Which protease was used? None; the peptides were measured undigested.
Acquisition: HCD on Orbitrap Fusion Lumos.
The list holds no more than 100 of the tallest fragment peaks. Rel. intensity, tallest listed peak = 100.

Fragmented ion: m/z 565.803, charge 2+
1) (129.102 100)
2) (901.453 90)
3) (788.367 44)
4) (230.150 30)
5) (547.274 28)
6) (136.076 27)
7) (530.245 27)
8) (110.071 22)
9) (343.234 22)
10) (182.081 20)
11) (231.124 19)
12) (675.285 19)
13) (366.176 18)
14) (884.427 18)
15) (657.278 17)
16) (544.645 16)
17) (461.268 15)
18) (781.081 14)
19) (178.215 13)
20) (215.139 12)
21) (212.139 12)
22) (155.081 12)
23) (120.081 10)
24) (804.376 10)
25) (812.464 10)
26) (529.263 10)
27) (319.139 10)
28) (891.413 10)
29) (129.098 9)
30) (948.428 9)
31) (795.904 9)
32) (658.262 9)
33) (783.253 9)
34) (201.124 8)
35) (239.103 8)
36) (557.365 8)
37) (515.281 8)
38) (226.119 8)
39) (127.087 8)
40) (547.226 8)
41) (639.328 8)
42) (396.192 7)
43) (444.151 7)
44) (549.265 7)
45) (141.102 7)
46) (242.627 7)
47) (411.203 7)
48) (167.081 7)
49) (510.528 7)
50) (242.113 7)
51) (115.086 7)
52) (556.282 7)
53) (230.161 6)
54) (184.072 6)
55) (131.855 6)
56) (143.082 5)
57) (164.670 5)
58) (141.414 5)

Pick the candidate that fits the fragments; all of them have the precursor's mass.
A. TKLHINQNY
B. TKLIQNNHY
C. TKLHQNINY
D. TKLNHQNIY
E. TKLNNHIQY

Final answer: B, TKLIQNNHY. Compare the matched b and y ions: 6 for A, 10 for B, 6 for C, 6 for D and 6 for E.

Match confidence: near certain, 99%
Matched peaks: {"110.071": "Imm-H", "136.076": "Imm-Y", "182.081": "y1", "212.139": "b2-H2O", "230.150": "b2", "319.139": "y2", "343.234": "b3", "515.281": "y8++", "547.226": "y4", "658.262": "y5-NH3", "675.285": "y5", "788.367": "y6", "812.464": "b7", "884.427": "y7-NH3", "901.453": "y7"}